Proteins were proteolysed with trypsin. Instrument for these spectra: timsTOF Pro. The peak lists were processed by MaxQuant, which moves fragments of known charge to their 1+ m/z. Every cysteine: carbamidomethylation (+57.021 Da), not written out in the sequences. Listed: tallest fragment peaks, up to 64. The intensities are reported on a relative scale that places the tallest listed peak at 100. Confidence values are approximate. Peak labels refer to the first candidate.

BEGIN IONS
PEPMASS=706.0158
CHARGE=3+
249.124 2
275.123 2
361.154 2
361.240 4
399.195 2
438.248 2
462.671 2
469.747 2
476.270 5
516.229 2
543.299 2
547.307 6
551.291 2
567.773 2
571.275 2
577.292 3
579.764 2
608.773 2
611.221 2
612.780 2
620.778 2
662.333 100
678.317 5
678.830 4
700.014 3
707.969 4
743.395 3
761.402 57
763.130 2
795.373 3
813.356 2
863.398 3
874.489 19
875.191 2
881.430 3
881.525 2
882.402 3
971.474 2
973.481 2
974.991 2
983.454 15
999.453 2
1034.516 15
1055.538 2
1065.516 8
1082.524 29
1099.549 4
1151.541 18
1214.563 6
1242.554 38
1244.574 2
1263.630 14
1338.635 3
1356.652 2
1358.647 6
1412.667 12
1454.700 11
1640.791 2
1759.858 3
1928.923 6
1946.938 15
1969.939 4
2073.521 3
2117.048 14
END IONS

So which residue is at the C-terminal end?
Lysine, K.

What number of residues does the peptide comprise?
Residues: 18.

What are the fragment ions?
ion	m/z
y2 +K[hydroxyisobutyryl]K	361.240
y3 +D	476.270
y4 +A	547.307
y5 +D	662.333
y6 +V	761.402
y7 +L	874.489
y8 +C	1034.516
y15	1759.858
y16(2+) +W	973.481
b5	543.299
b7 +HD	795.373
b8 +S	882.402
b9 +T	983.454
b10 +V	1082.524
b11 +C	1242.554
b12(2+) +L	678.317
b13 +V	1454.700
b15 +DA	1640.791
b17 +DK[hydroxyisobutyryl]	1969.939
y6-18	743.395
y16-17	1928.923
b4-18	438.248
b11-18(2+)	612.780
a11	1214.563
precursor-18(3+)	700.014
internal TVC	361.154
internal DADK[hydroxyisobutyryl]	516.229

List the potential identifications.
VAWVSHDSTVCLVDADK[hydroxyisobutyryl]K (fairly confident)

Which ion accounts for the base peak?
Identity of m/z 662.333: y5 - the last 5 residues (DADKK), charge 1+.

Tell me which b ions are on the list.
b5, b7, b8, b9, b10, b11, b12, b13, b15 and b17.